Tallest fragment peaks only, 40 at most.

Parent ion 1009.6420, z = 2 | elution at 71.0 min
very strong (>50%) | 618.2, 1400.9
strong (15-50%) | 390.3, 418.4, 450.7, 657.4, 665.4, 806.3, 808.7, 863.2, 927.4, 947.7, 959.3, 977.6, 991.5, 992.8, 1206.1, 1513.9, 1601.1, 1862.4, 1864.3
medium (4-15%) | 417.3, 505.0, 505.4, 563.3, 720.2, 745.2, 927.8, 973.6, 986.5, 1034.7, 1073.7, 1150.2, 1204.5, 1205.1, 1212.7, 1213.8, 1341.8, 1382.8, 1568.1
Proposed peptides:
1. [+304.2071]-ISLPVIGLDELLK[+304.2071]: 0.99
Calculated monoisotopic mass: 2017.2684 Da; Precursor mass error: +0.5 ppm; Share of listed intensity explained: 49%; Bond coverage: 8 of 12; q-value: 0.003; Source protein: Sarcoplasmic/endoplasmic reticulum calcium ATPase 1 (Atp2a1, Q8R429); Neutral mass: 2017.269 Da; Stretches of unproven order: P4-I6, L8-D9
Fragment annotation: 390.3: a1, 418.4: b1, 505.4: b2, 618.2: b3, 806.3: y4, 927.8: b6, 1034.7: y6, 1073.7: y7-H2O, 1212.7: b9, 1213.8: b9 13C, 1341.8: b10, 1382.8: y10-H2O, 1400.9: y10, 1513.9: y11, 1568.1: b12, 1601.1: y12

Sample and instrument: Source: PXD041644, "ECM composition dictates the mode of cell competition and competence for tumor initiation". The sample under study is from Mus musculus. Conditions of this sample: material: dermis. The enzyme used for digestion was trypsin. The peptide ions were fragmented by CID; the mass spectrometer was Orbitrap Fusion Lumos. Fragment m/z values are accurate only to about 0.5.